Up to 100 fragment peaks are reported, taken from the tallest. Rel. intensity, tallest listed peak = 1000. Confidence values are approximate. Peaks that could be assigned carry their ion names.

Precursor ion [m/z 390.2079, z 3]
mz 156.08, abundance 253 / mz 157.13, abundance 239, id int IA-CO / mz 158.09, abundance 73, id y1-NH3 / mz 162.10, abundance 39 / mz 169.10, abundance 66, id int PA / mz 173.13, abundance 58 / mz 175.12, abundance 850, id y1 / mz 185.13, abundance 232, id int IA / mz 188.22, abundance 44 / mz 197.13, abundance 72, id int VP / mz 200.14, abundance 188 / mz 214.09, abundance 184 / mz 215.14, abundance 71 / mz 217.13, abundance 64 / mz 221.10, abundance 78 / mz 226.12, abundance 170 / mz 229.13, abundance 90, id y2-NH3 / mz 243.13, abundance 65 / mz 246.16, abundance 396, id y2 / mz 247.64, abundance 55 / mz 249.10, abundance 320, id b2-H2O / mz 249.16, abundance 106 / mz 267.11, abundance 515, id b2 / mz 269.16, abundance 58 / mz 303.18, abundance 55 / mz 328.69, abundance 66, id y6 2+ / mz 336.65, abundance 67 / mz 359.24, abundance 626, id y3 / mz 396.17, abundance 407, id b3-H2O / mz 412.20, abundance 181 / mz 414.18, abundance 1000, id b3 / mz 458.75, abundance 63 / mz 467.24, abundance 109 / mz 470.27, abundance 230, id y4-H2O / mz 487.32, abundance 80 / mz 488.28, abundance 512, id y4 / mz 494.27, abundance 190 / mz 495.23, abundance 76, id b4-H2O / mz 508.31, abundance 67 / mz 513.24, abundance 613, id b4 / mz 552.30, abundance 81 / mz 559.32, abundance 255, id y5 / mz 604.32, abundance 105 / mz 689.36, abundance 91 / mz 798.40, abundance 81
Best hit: EHFVPAEIAR
Reliability: very strong
Alternatives: none
PTMs: none; Calculated monoisotopic mass: 1167.6037 Da; Matched intensity: 72%; Bond coverage: 8 of 9; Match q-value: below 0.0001; Source protein: Indole-3-glycerol phosphate synthase (trpC, P20577); Position in protein: 74-83; Taxon: Pseudomonas aeruginosa; Observed mass: 1167.602 Da; Order not shown by the fragments: E1-H2

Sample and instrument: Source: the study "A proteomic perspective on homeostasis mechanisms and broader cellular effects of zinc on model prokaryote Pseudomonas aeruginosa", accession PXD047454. The material is from Pseudomonas aeruginosa PAO1. Proteomic study of how zinc availability affects Pseudomonas aeruginosa, comparing cultures grown in M9 minimal medium with or without 14.2 µM added Zn2+. Strain MPAO1 and a cntM knockout unable to make the zinc-complexing metabolite pseudopaline were used, with biological triplicates analysed by both DDA and DIA. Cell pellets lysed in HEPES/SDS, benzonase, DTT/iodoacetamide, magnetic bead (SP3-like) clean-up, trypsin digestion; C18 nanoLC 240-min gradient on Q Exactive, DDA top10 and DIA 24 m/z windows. Recorded for this sample: material: cells; medium: M9 minimal medium; time: 16 h (mid-log phase). The proteins underwent trypsin digestion. Source instrument: Q Exactive.